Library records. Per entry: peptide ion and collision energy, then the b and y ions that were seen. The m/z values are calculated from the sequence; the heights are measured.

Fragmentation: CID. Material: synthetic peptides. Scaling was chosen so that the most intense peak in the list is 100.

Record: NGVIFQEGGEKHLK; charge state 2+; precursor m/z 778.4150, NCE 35
260.197, 14.5 [y2]
271.140, 38.2 [b3]
384.224, 12.8 [b4]
397.256, 27.4 [y3]
449.243, 0.4 [y8++]
513.272, 15.7 [y9++]
525.351, 19.2 [y4]
531.293, 13.3 [b5]
580.291, 5.2 [b11++]
643.349, 88.9 [y11++]
654.393, 100.0 [y5]
659.351, 8.0 [b6]
692.883, 21.7 [y12++]
705.362, 79.7 [b13++]
711.415, 28.1 [y6]
721.394, 33.6 [y13++]
768.436, 50.5 [y7]
788.394, 9.5 [b7]
845.415, 6.3 [b8]
897.479, 28.1 [y8]
902.437, 17.1 [b9]
1025.537, 48.7 [y9]
1031.479, 21.7 [b10]
1159.574, 13.7 [b11]
1172.606, 60.7 [y10]
1285.690, 41.8 [y11]
1296.633, 11.0 [b12]
1384.758, 1.8 [y12]
1409.717, 15.3 [b13]
1441.780, 0.8 [y13]

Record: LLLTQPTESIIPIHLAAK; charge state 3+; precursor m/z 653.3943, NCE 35
218.150, 0.1 [y2]
227.175, 9.4 [b2]
270.169, 0.2 [y5++]
289.187, 0.1 [y3]
340.259, 4.3 [b3]
375.237, 7.5 [y7++]
402.271, 0.6 [y4]
431.779, 5.3 [y8++]
441.307, 3.7 [b4]
488.321, 0.6 [y9++]
531.837, 1.4 [y10++]
539.330, 3.7 [y5]
569.366, 10.5 [b5]
596.358, 4.8 [y11++]
646.882, 0.9 [y12++]
652.414, 0.1 [y6]
666.419, 0.2 [b6]
695.409, 55.1 [y13++]
749.467, 22.3 [y7]
759.438, 13.2 [y14++]
767.466, 0.2 [b7]
778.956, 0.4 [b14++]
809.962, 49.4 [y15++]
835.498, 0.3 [b15++]
862.551, 4.6 [y8]
866.504, 100.0 [y16++]
896.509, 0.2 [b8]
906.535, 0.2 [b17++]
923.046, 4.0 [y17++]
975.635, 0.8 [y9]
983.541, 2.1 [b9]
1062.667, 0.5 [y10]
1096.625, 5.5 [b10]
1191.710, 0.9 [y11]
1209.709, 1.4 [b11]
1389.810, 0.4 [y13]

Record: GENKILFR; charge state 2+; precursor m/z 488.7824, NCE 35
175.119, 6.6 [y1]
187.071, 5.8 [b2]
215.108, 0.1 [b4++]
301.114, 4.8 [b3]
322.187, 20.2 [y2]
328.192, 0.1 [b6++]
338.729, 4.8 [y5++]
395.750, 94.7 [y6++]
401.727, 0.4 [b7++]
429.209, 8.7 [b4]
435.271, 73.4 [y3]
460.272, 2.3 [y7++]
542.293, 23.9 [b5]
548.355, 100.0 [y4]
655.377, 9.5 [b6]
676.450, 20.5 [y5]
790.493, 16.3 [y6]
802.446, 7.2 [b7]
919.536, 0.1 [y7]

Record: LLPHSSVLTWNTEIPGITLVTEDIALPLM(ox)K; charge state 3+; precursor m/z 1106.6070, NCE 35
474.779, 0.6 [b9++]
504.285, 40.0 [y4]
548.319, 0.2 [b5]
617.369, 7.1 [y5]
623.342, 0.2 [y11++]
624.840, 0.7 [b11++]
635.351, 0.5 [b6]
675.364, 1.5 [b12++]
679.884, 0.7 [y12++]
688.406, 6.0 [y6]
730.407, 0.2 [y13++]
734.420, 0.6 [b7]
739.886, 3.4 [b13++]
796.428, 0.6 [b14++]
801.490, 0.7 [y7]
815.460, 0.5 [y15++]
844.954, 0.2 [b15++]
847.504, 1.9 [b8]
863.987, 10.1 [y16++]
916.517, 5.1 [y8]
920.529, 2.7 [y17++]
948.551, 1.5 [b9]
980.531, 2.5 [b18++]
1035.574, 0.4 [y19++]
1037.073, 1.8 [b19++]
1045.560, 3.1 [y9]
1086.607, 5.5 [b20++]
1092.595, 2.5 [y20++]
1134.631, 2.1 [b10]
1146.608, 6.5 [y10]
1185.635, 1.5 [y21++]
1201.652, 4.8 [b22++]
1236.159, 3.1 [y22++]
1245.676, 5.1 [y11]
1248.674, 2.2 [b11]
1315.707, 7.0 [b24++]
1351.226, 24.9 [b25++]
1358.760, 1.7 [y12]
1385.751, 2.2 [y25++]
1407.768, 100.0 [b26++]
1429.267, 0.9 [y26++]
1459.808, 3.1 [y13]
1478.764, 2.9 [b13]
1497.797, 0.5 [y27++]
1586.354, 0.3 [b29++]
1591.848, 8.0 [b14]
1688.901, 0.7 [b15]
1726.966, 4.2 [y16]
1745.922, 0.2 [b16]
1859.006, 0.3 [b17]
1969.093, 0.7 [y18]

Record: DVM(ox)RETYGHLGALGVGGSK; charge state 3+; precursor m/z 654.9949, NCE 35
215.103, 0.8 [b2]
224.132, 0.1 [y5++]
234.145, 1.0 [y2]
291.166, 1.1 [y3]
309.184, 0.3 [y7++]
324.145, 0.8 [b5++]
344.703, 0.4 [y8++]
348.188, 5.0 [y4]
362.138, 0.6 [b3]
373.214, 0.9 [y9++]
374.668, 0.4 [b6++]
429.756, 1.6 [y10++]
447.256, 2.7 [y5]
456.200, 3.9 [b7++]
484.711, 1.5 [b8++]
498.285, 10.4 [y11++]
504.278, 18.6 [y6]
518.239, 1.9 [b4]
526.796, 7.0 [y12++]
553.240, 85.2 [b9++]
608.328, 3.0 [y13++]
609.782, 52.8 [b10++]
617.362, 16.7 [y7]
638.293, 23.4 [b11++]
647.282, 3.8 [b5]
658.852, 0.5 [y14++]
673.812, 20.0 [b12++]
688.399, 9.8 [y8]
723.373, 2.5 [y15++]
730.354, 14.8 [b13++]
745.420, 100.0 [y9]
748.329, 2.8 [b6]
758.864, 8.4 [b14++]
801.423, 2.6 [y16++]
808.398, 7.2 [b15++]
836.909, 2.8 [b16++]
858.504, 40.1 [y10]
865.420, 5.8 [b17++]
874.941, 6.0 [y17++]
908.936, 4.9 [b18++]
911.393, 7.4 [b7]
924.475, 1.8 [y18++]
968.414, 16.8 [b8]
995.563, 0.9 [y11]
1052.585, 1.4 [y12]
1105.473, 4.5 [b9]
1218.557, 0.2 [b10]
1445.738, 0.1 [y15]

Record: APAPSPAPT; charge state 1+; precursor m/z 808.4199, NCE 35
240.134, 1.7 [b3]
288.155, 0.7 [y3]
337.187, 2.7 [b4]
385.208, 31.9 [y4]
424.219, 27.2 [b5]
472.240, 4.5 [y5]
521.272, 5.4 [b6]
569.293, 100.0 [y6]
592.309, 66.1 [b7]
640.330, 28.1 [y7]
689.362, 6.0 [b8]
737.383, 8.4 [y8]

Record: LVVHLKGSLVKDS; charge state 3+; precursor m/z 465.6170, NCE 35
175.090, 0.1 [y3++]
213.160, 14.5 [b2]
221.077, 1.0 [y2]
225.147, 0.2 [b4++]
281.166, 0.8 [y5++]
281.689, 0.2 [b5++]
312.228, 1.3 [b3]
324.682, 0.3 [y6++]
345.737, 1.4 [b6++]
349.172, 3.3 [y3]
353.193, 0.7 [y7++]
374.247, 0.8 [b7++]
417.240, 1.7 [y8++]
417.763, 2.8 [b8++]
448.240, 5.6 [y4]
449.287, 4.0 [b4]
473.782, 4.3 [y9++]
474.305, 4.3 [b9++]
523.840, 1.1 [b10++]
542.311, 19.7 [y10++]
561.324, 2.3 [y5]
562.371, 3.3 [b5]
587.887, 4.6 [b11++]
591.846, 100.0 [y11++]
641.380, 13.7 [y12++]
645.401, 3.5 [b12++]
648.356, 1.0 [y6]
690.466, 1.2 [b6]
705.378, 7.3 [y7]
747.488, 0.2 [b7]
833.473, 1.7 [y8]
834.520, 4.8 [b8]
946.557, 2.8 [y9]
947.604, 1.5 [b9]
1046.672, 0.7 [b10]
1083.616, 0.1 [y10]

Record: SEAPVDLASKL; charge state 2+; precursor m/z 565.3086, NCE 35
217.082, 46.3 [b2]
260.197, 7.9 [y2]
266.179, 0.3 [y5++]
288.119, 34.4 [b3]
347.229, 9.3 [y3]
373.226, 0.7 [y7++]
385.172, 2.0 [b4]
418.266, 12.1 [y4]
421.753, 26.1 [y8++]
457.271, 62.6 [y9++]
484.240, 11.1 [b5]
499.761, 60.6 [b10++]
521.793, 1.8 [y10++]
531.350, 7.1 [y5]
599.267, 6.7 [b6]
646.377, 14.3 [y6]
712.351, 16.8 [b7]
745.445, 2.9 [y7]
783.388, 17.1 [b8]
842.498, 100.0 [y8]
870.420, 18.5 [b9]
913.535, 52.2 [y9]
998.515, 14.3 [b10]
1042.578, 0.1 [y10]

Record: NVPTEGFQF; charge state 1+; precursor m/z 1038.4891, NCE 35
294.145, 0.1 [y2]
311.171, 0.1 [b3]
412.219, 0.1 [b4]
441.213, 0.2 [y3]
498.235, 0.4 [y4]
541.262, 1.2 [b5]
598.283, 0.8 [b6]
627.277, 2.1 [y5]
728.325, 2.6 [y6]
745.352, 9.0 [b7]
825.378, 100.0 [y7]
873.410, 11.7 [b8]
924.446, 1.9 [y8]

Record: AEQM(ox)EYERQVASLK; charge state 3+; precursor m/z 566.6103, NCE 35
174.118, 0.1 [y3++]
201.087, 6.2 [b2]
259.171, 0.5 [y5++]
260.197, 0.3 [y2]
323.200, 0.1 [y6++]
329.146, 1.1 [b3]
347.229, 0.9 [y3]
401.251, 4.9 [y7++]
418.266, 4.7 [y4]
465.772, 4.1 [y8++]
476.181, 1.5 [b4]
517.334, 1.5 [y5]
527.219, 0.9 [b8++]
547.304, 8.5 [y9++]
591.248, 2.4 [b9++]
605.224, 1.2 [b5]
611.825, 9.9 [y10++]
640.782, 3.1 [b10++]
645.393, 1.0 [y6]
676.301, 1.7 [b11++]
685.343, 23.5 [y11++]
719.817, 0.1 [b12++]
749.372, 100.0 [y12++]
768.287, 0.6 [b6]
801.494, 0.2 [y7]
813.893, 4.1 [y13++]
897.329, 0.7 [b7]
930.537, 0.1 [y8]
1093.600, 0.1 [y9]
1181.489, 0.1 [b9]
1222.643, 0.1 [y10]
1280.558, 0.1 [b10]
1351.595, 0.1 [b11]

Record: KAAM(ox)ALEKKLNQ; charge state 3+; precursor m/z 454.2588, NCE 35
147.076, 4.4 [y1]
200.139, 0.2 [b2]
209.610, 0.3 [b4++]
245.128, 0.3 [b5++]
261.119, 1.3 [y2]
271.176, 0.3 [b3]
301.670, 1.4 [b6++]
315.700, 4.7 [y5++]
366.191, 0.4 [b7++]
374.203, 1.0 [y3]
380.222, 1.2 [y6++]
418.212, 5.4 [b4]
430.239, 0.2 [b8++]
472.282, 6.8 [y8++]
489.249, 6.9 [b5]
494.286, 1.0 [b9++]
502.298, 2.9 [y4]
545.800, 1.0 [y9++]
550.828, 3.4 [b10++]
581.318, 22.3 [y10++]
602.333, 1.8 [b6]
607.850, 26.7 [b11++]
616.837, 100.0 [y11++]
630.393, 3.6 [y5]
731.376, 2.4 [b7]
759.436, 5.2 [y6]
859.471, 0.3 [b8]
872.520, 0.4 [y7]
943.557, 0.3 [y8]